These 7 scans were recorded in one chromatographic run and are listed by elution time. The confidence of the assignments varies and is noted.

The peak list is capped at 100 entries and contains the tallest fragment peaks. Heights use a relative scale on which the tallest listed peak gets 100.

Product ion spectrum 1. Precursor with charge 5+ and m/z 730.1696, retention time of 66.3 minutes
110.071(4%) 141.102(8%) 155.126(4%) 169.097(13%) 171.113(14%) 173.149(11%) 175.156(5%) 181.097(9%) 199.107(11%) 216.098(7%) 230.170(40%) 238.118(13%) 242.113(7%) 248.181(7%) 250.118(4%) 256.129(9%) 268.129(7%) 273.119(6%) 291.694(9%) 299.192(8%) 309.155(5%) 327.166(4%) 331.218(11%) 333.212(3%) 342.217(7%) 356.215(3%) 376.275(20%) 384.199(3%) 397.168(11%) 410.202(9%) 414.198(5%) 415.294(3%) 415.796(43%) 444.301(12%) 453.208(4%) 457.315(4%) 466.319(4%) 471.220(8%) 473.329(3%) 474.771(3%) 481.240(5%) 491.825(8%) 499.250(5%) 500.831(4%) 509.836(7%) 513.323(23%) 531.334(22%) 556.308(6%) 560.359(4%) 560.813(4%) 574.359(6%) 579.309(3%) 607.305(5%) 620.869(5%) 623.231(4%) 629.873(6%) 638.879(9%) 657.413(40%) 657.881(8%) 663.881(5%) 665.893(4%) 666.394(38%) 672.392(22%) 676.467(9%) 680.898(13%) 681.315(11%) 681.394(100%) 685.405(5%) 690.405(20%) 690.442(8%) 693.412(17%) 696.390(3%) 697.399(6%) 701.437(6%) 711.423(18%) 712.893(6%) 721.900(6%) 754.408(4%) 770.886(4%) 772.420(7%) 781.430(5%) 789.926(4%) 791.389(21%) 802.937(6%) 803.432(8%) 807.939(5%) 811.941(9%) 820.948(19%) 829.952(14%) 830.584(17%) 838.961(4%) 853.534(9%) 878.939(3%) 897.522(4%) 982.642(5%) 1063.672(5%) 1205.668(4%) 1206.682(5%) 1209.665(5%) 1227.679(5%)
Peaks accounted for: 376.275 = y1 +K(+229.16); 830.584 = y3 +PK(+229.16); 415.796 = y3(2+); 1227.679 = y6 +EST(+79.97); 878.939 = y11(2+); 331.218 = b1 +(+229.16)-T; 444.301 = b2 +L; 531.334 = b3 +S; 457.315 = y4-H3PO4(2+); 500.831 = y5-H3PO4(2+); 629.873 = y7-H3PO4(2+); 770.886 = y9-H2O(2+); 781.430 = y10-H3PO4(2+); 829.952 = y11-H3PO4(2+); 513.323 = b3-H2O; 711.423 = b5-H3PO4; 791.389 = b5-H2O; 1209.665 = b11-H3PO4; 238.118 = int. PAS-H2O; 256.129 = int. PAS; 273.119 = int. SQG; 327.166 = int. PASA; 414.198 = int. PTSQ; 471.220 = int. PTSQG; 499.250 = int. PASATA; 230.170 = whole tag
Possible identities:
* (+229.16)-TLSPT(+79.97)PASATAPTSQGIPTSDEEST(+79.97)PK(+229.16)K(+229.16) (confidence 0.25)
* (+229.16)-TLSPT(+79.97)PASATAPTSQGIPT(+79.97)SDEESTPK(+229.16)K(+229.16) (confidence 0.15)
* (+229.16)-TLSPT(+79.97)PASATAPTSQGIPTS(+79.97)DEESTPK(+229.16)K(+229.16) (confidence 0.15)
* (+229.16)-TLS(+79.97)PTPASATAPTSQGIPTSDEEST(+79.97)PK(+229.16)K(+229.16) (confidence 0.05)
* anything else (confidence 0.40)

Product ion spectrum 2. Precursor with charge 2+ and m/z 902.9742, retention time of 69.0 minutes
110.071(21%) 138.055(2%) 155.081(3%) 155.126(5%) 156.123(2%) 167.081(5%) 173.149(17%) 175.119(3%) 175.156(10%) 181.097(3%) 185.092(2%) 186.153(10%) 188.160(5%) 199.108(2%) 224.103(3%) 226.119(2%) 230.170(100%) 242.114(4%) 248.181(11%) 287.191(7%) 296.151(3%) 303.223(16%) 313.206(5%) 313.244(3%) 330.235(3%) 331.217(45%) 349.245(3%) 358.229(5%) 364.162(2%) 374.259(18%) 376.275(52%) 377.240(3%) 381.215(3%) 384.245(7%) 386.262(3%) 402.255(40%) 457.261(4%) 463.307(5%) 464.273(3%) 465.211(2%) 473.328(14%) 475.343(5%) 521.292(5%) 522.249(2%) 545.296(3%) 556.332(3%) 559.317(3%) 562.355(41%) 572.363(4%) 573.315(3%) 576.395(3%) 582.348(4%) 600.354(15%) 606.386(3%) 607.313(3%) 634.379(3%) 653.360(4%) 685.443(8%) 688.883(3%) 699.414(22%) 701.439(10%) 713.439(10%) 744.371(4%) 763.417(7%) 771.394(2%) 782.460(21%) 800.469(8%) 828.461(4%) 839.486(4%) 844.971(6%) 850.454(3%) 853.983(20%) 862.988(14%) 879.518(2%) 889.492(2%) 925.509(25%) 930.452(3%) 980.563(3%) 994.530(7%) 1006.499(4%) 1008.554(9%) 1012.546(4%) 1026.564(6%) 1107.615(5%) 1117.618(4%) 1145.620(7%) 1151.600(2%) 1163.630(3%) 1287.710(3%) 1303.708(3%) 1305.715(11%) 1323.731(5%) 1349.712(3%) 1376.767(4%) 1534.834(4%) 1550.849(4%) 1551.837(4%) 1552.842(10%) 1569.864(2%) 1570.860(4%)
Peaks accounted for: 376.275 = y1 +K(+229.16); 562.355 = y2 +W; 699.414 = y3 +H; 828.461 = y4 +E; 925.509 = y5 +P; 331.217 = b1 +(+229.16)-T; 402.255 = b2 +A; 600.354 = b4 +PT; 713.439 = b5 +L; 994.530 = y6-H3PO4; 1107.615 = y7-H3PO4; 1305.715 = y9-H3PO4; 653.360 = y9-H3PO4(2+); 688.883 = y10-H3PO4(2+); 384.245 = b2-H2O; 582.348 = b4-H2O; 782.460 = b6-H3PO4; 879.518 = b7-H3PO4; 1008.554 = b8-H3PO4; 1145.620 = b9-H3PO4; 573.315 = b9-H3PO4(2+); 303.223 = a1; 374.259 = a2; 572.363 = a4; 685.443 = a5; 853.983 = precursor-H3PO4(2+); 181.097 = int. PT-H2O; 199.108 = int. PT; 364.162 = int. PEH; 110.071 = immonium H; 230.170 = whole tag
Possible identities:
* (+229.16)-TAPTLS(+79.97)PEHWK(+229.16) (confidence 0.99)
Modified residues: a TMT 6/10/11-plex tag on the N-terminus, phosphorylation on S6 and a TMT 6/10/11-plex tag on K11; Molecular formula: C74[13C]8H128N17[15N]2O24P; Intensity explained: 62%

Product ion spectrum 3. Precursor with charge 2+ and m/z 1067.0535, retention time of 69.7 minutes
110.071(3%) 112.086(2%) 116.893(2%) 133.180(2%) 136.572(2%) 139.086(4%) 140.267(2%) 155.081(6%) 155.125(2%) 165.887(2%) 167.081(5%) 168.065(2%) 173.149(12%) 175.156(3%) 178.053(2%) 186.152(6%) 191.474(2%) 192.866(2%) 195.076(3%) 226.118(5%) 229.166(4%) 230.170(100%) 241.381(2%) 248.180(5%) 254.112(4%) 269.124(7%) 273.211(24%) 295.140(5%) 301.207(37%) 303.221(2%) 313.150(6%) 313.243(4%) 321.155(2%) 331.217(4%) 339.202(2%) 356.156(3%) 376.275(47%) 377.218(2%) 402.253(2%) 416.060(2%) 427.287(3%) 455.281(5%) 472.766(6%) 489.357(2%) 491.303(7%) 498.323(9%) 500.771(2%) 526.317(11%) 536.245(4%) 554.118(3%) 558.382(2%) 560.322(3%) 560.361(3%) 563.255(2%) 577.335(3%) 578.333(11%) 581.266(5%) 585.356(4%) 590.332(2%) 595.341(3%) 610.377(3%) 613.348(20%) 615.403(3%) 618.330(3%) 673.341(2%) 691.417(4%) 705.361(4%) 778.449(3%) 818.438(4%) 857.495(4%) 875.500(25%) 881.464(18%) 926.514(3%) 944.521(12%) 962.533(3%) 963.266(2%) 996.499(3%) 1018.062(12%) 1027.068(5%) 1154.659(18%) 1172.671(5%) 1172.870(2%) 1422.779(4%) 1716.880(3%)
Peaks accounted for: 376.275 = y1 +K(+229.16); 491.303 = y2 +D; 578.333 = y3 +S; 691.417 = y4 +L; 778.449 = y5 +S; 875.500 = y6 +P; 301.207 = b1 +(+229.16)-A; 455.281 = b3 +PG; 526.317 = b4 +A; 613.348 = b5 +S; 881.464 = b8 +PGN; 560.322 = y3-H2O; 857.495 = y6-H2O; 944.521 = y7-H3PO4; 1154.659 = y9-H3PO4; 1422.779 = y12-H3PO4; 595.341 = b5-H2O; 273.211 = a1; 427.287 = a3; 498.323 = a4; 585.356 = a5; 1018.062 = precursor-H3PO4(2+); 155.081 = int. PG; 226.118 = int. PGA; 269.124 = int. PGN; 313.150 = int. PGAS; 356.156 = int. SPGN; 230.170 = whole tag
Possible identities:
* (+229.16)-APGASPGNPLS(+79.97)PSLSDK(+229.16) (confidence 0.99)
Modified residues: a TMT 6/10/11-plex tag on the N-terminus, phosphorylation on S11 and a TMT 6/10/11-plex tag on K17; Molecular formula: C84[13C]8H152N21[15N]2O32P; Intensity explained: 70%

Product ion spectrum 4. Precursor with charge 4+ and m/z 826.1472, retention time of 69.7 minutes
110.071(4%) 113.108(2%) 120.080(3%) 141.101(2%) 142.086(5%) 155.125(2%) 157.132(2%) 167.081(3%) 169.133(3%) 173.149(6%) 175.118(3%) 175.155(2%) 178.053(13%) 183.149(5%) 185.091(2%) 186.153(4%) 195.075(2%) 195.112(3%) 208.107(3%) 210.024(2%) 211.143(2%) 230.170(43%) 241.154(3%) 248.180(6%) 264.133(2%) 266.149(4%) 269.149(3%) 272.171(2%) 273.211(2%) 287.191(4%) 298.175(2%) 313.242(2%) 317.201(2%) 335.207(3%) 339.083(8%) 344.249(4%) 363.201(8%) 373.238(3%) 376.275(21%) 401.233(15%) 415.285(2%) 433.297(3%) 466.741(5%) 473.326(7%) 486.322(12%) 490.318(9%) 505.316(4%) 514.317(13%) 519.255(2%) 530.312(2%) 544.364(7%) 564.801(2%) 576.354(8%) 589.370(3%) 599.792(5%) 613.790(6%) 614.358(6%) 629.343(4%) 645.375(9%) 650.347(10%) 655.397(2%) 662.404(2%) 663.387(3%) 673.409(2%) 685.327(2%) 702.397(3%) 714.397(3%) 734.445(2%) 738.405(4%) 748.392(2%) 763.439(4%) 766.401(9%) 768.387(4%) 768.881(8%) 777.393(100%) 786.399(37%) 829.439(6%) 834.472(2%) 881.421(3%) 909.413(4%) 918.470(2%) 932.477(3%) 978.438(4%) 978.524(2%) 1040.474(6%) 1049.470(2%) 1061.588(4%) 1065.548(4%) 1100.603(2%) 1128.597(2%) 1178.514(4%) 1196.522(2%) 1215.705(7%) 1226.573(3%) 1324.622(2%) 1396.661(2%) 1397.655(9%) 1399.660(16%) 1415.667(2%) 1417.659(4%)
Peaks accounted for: 376.275 = y1 +K(+229.16); 433.297 = y2 +G; 490.318 = y3 +G; 650.347 = y4 +C(+57.02); 834.472 = y6 +AL; 978.524 = y8 +GS; 1065.548 = y9 +S; 287.191 = b1 +(+229.16)-G; 629.343 = b5; 766.401 = b6 +H; 1226.573 = b10; 613.790 = b10(2+); 415.285 = y2-H2O; 748.392 = b6-H2O; 932.477 = b8-H3PO4; 466.741 = b8-H3PO4(2+); 1128.597 = b10-H3PO4; 564.801 = b10-H3PO4(2+); 738.405 = a6; 110.071 = immonium H; 230.170 = whole tag
Possible identities:
* (+229.16)-GGPTSHPS(+79.97)PVPPPASSPS(+79.97)PLSGSALC(+57.02)GGK(+229.16) (confidence 0.40)
* (+229.16)-GGPTSHPS(+79.97)PVPPPASS(+79.97)PSPLSGSALC(+57.02)GGK(+229.16) (confidence 0.40)
* (+229.16)-GGPTSHPS(+79.97)PVPPPAS(+79.97)SPSPLSGSALC(+57.02)GGK(+229.16) (confidence 0.10)

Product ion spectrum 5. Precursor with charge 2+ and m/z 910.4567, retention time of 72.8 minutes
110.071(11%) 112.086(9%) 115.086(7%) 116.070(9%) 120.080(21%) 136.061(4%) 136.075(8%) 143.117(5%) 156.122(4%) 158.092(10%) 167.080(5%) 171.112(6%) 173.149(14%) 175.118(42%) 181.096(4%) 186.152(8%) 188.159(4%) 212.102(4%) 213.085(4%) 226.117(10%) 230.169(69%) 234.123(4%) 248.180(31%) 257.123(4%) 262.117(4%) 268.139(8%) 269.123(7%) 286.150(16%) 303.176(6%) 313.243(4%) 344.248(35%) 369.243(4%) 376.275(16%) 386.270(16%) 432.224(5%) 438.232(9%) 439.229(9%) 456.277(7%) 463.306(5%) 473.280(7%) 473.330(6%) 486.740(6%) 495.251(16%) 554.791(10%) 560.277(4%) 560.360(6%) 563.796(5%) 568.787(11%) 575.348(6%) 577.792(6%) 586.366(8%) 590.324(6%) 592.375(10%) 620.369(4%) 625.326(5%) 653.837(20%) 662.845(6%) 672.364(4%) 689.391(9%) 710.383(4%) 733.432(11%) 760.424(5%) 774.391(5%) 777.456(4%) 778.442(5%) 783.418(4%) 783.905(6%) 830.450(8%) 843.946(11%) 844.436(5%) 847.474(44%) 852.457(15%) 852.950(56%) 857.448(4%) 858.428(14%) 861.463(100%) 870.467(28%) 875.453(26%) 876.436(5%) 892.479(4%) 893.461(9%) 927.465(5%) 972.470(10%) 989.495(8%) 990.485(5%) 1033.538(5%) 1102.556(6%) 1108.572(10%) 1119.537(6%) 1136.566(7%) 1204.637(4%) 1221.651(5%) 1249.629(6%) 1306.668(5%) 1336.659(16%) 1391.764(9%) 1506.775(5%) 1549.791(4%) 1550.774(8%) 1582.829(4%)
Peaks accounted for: 175.118 = y1 +R; 303.176 = y2 +Q; 473.280 = y4 +GI; 586.366 = y5 +I; 733.432 = y6 +F; 847.474 = y7 +N; 1033.538 = y9 +AD; 386.270 = b1 +(+229.16)-R; 620.369 = b3 +SF; 158.092 = y1-NH3; 286.150 = y2-NH3; 830.450 = y7-NH3; 1102.556 = y10-H3PO4; 1336.659 = y12-H3PO4; 456.277 = b2-NH3; 689.391 = b4-H3PO4; 760.424 = b5-H3PO4; 875.453 = b6-H3PO4; 438.232 = b6-H3PO4(2+); 989.495 = b7-H3PO4; 495.251 = b7-H3PO4(2+); 1136.566 = b8-H3PO4; 568.787 = b8-H3PO4(2+); 625.326 = b9-H3PO4(2+); 1306.668 = b10-H3PO4; 653.837 = b10-H3PO4(2+); 710.383 = b11-H3PO4(2+); 592.375 = a3; 861.463 = precursor-H3PO4(2+); 143.117 = int. IG-CO; 171.112 = int. IG; 234.123 = int. NF-CO; 262.117 = int. NF; 432.224 = int. NFIG; 112.086 = immonium R-NH3; 120.080 = immonium F; 230.169 = whole tag
Possible identities:
* (+229.16)-RSFS(+79.97)ADNFIGIQR (confidence 0.99)
Modified residues: a TMT 6/10/11-plex tag on the N-terminus and phosphorylation on S4; Molecular formula: C74[13C]4H124N22[15N]O25P; Intensity explained: 51%

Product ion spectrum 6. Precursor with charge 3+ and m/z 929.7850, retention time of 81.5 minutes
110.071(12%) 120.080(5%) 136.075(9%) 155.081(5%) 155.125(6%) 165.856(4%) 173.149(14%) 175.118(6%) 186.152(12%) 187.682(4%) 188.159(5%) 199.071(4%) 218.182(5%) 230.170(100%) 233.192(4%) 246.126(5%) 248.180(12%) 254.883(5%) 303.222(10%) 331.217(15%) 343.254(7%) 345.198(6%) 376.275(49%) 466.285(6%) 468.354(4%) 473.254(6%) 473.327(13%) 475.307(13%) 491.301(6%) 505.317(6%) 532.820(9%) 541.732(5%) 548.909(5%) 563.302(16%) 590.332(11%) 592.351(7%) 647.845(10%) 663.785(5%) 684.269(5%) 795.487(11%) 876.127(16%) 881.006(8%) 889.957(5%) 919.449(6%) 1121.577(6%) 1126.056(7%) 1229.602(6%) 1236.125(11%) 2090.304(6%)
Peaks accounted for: 376.275 = y1 +K(+229.16); 491.301 = y2 +D; 592.351 = y3 +T; 475.307 = y4(2+) +K(+229.16); 532.820 = y5(2+) +D; 590.332 = y6(2+) +D; 647.845 = y7(2+) +D; 331.217 = b1 +(+229.16)-T; 563.302 = b3-H3PO4; 303.222 = a1; 466.285 = a2; 136.075 = immonium Y; 230.170 = whole tag
Possible identities:
* (+229.16)-TYS(+79.97)M(+15.99)IC(+57.02)LAIDDDDK(+229.16)TDK(+229.16) (confidence 0.98)
Modified residues: a TMT 6/10/11-plex tag on the N-terminus, phosphorylation on S3, oxidation on M4, carbamidomethylation on C6, a TMT 6/10/11-plex tag on K14 and a TMT 6/10/11-plex tag on K17; Molecular formula: C107[13C]12H195N23[15N]3O43PS2; Intensity explained: 51%

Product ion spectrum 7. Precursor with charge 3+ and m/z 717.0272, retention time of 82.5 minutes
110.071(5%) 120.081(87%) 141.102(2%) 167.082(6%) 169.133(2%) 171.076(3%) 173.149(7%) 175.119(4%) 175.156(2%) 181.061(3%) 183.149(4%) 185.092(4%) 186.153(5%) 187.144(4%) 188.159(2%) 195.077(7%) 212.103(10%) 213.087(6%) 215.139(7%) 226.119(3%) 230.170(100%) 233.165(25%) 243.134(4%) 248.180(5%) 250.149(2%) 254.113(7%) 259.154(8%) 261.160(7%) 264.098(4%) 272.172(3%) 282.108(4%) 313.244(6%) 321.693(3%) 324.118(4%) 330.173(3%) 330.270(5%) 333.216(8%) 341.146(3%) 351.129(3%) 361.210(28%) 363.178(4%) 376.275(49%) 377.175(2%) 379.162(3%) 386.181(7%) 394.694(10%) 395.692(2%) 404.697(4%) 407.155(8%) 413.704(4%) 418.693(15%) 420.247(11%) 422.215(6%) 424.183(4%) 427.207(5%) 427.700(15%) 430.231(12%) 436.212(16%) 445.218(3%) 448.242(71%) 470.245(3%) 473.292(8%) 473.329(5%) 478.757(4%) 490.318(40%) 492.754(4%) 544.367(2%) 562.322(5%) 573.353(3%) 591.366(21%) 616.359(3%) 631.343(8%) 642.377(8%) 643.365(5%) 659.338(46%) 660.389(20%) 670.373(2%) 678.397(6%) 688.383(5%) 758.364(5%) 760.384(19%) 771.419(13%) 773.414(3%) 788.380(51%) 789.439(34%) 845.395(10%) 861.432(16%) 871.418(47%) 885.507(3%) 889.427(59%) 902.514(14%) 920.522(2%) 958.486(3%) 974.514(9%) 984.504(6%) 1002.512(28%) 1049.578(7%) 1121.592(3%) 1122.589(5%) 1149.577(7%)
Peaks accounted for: 376.275 = y1 +K(+229.16); 490.318 = y2 +N; 591.366 = y3 +T; 758.364 = y4 +S(+79.97); 361.210 = b1 +(+229.16)-M; 448.242 = b2 +S; 659.338 = b4 +PN; 788.380 = b5 +E; 889.427 = b6 +T; 1002.512 = b7 +L; 1149.577 = b8 +F; 473.292 = y2-NH3; 573.353 = y3-H2O; 660.389 = y4-H3PO4; 902.514 = y6-H3PO4; 1049.578 = y7-H3PO4; 430.231 = b2-H2O; 871.418 = b6-H2O; 984.504 = b7-H2O; 333.216 = a1; 420.247 = a2; 631.343 = a4; 760.384 = a5; 861.432 = a6; 974.514 = a7; 1121.592 = a8; 167.082 = int. SP-H2O; 185.092 = int. SP; 187.144 = int. TL-CO; 212.103 = int. PN; 215.139 = int. TL; 233.165 = int. LF-CO; 243.134 = int. LE; 261.160 = int. LF; 341.146 = int. PNE; 120.081 = immonium F; 230.170 = whole tag
Possible identities:
* (+229.16)-MSPNETLFLES(+79.97)TNK(+229.16) (confidence 0.99)
Modified residues: a TMT 6/10/11-plex tag on the N-terminus, phosphorylation on S11 and a TMT 6/10/11-plex tag on K14; Molecular formula: C85[13C]8H152N19[15N]2O32PS; Intensity explained: 71%

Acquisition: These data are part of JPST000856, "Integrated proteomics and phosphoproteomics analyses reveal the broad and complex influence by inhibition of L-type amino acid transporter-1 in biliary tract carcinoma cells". The analysed material came from Homo sapiens. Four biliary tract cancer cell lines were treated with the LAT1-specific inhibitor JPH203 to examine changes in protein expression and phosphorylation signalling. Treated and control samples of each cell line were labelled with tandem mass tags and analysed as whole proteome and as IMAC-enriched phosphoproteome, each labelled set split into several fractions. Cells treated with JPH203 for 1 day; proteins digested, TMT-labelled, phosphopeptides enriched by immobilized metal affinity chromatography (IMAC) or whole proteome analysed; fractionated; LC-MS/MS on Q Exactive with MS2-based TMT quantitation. Experimental condition: strain: HuCCT1; material: biliary tract cancer cells; extract: IMAC phosphopeptide enrichment. Digestion of the proteins employed trypsin. Tandem mass spectra were obtained on Q Exactive.